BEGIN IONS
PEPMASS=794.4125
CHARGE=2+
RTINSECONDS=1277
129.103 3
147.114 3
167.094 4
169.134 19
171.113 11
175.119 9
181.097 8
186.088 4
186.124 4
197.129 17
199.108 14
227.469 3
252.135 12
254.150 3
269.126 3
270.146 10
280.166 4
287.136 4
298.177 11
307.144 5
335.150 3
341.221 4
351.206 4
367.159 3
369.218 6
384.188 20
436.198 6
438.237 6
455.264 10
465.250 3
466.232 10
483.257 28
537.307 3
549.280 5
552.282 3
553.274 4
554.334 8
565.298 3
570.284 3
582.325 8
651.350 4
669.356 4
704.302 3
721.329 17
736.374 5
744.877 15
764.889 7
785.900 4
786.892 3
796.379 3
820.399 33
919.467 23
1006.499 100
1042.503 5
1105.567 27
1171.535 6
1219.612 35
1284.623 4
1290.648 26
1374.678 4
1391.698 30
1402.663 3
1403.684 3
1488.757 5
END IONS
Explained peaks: 175.119 y1 +R, 335.150 y2 +C[+57.0215], 436.198 y3 +T, 549.280 y4 +L, 721.329 y5 +D[+57.0215], 820.399 y6 +V, 919.467 y7 +V, 1006.499 y8 +S, 1105.567 y9 +V, 1219.612 y10 +N, 1290.648 y11 +A, 1391.698 y12 +T, 1488.757 y13 +P, 744.877 y13++, 197.129 b2 +VP, 298.177 b3 +T, 483.257 b5 +AN, 582.325 b6 +V, 669.356 b7 +S, 704.302 y5-NH3, 1374.678 y12-NH3, 280.166 b3-H2O, 351.206 b4-H2O, 465.250 b5-H2O, 466.232 b5-NH3, 565.298 b6-NH3, 651.350 b7-H2O, 169.134 a2, 455.264 a5, 554.334 a6, 785.900 p-NH3++, 171.113 internal PT-CO, 181.097 internal PT-H2O, 186.088 internal AN, 199.108 internal PT, 252.135 internal PTA-H2O, 269.126 internal TAN-H2O, 270.146 internal PTA, 287.136 internal TAN, 384.188 internal PTAN
Proposed sequence: VPTANVSVVD[+57.0215]LTC[+57.0215]R, 90%
Monoisotopic mass: 1586.8086 Da
Explained intensity: 85%
Bond coverage: 13 of 13
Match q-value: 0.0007
From protein: Glyceraldehyde-3-phosphate dehydrogenase (GAPDH, P04406)
Residues: 235-248
Observed mass: 1586.810 Da
Order not shown by the fragments: none

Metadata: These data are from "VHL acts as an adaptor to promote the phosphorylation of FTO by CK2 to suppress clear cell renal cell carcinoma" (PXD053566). The sample originates from Homo sapiens. The peptides come from proteins digested with trypsin. MS/MS on Q Exactive HF, fragmentation by HCD.